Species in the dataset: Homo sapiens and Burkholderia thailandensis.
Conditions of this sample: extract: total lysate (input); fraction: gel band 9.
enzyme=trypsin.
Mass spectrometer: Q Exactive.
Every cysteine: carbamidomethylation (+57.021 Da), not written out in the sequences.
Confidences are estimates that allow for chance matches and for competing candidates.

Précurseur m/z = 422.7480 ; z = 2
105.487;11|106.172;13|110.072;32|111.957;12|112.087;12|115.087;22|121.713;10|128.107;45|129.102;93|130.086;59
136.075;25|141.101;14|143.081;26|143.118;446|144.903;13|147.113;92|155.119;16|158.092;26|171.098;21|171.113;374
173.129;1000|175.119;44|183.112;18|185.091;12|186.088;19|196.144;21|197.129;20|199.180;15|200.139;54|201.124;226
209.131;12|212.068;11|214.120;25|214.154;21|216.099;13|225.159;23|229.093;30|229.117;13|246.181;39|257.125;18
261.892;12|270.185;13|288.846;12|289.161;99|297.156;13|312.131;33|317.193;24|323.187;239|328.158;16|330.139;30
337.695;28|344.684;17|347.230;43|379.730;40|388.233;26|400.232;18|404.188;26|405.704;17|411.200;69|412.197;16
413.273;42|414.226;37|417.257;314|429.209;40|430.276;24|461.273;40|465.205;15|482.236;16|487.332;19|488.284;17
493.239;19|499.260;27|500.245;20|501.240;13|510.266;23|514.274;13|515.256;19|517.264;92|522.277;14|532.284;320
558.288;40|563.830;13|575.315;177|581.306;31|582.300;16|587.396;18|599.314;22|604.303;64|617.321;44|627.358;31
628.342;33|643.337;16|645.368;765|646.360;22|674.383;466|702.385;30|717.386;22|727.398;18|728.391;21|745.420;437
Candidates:
  VAVNNTVK [firm]
PTMs: none
Calculated monoisotopic mass: 843.4814 Da
Precursor mass error: +0.0 ppm
Intensity explained: 35%
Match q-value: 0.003
Taxon: Burkholderia thailandensis
Observed mass: 843.481 Da
Annotation: 129.102 -> y1-H2O; 130.086 -> y1-NH3; 143.118 -> a2; 147.113 -> y1; 171.113 -> b2; 246.181 -> y2; 312.131 -> int. NNT-H2O; 330.139 -> int. NNT; 337.695 -> y6(2+); 347.230 -> y3; 429.209 -> int. VNNT; 461.273 -> y4; 558.288 -> y5-NH3; 575.315 -> y5; 581.306 -> b6-H2O; 599.314 -> b6; 674.383 -> y6; 728.391 -> y7-NH3; 745.420 -> y7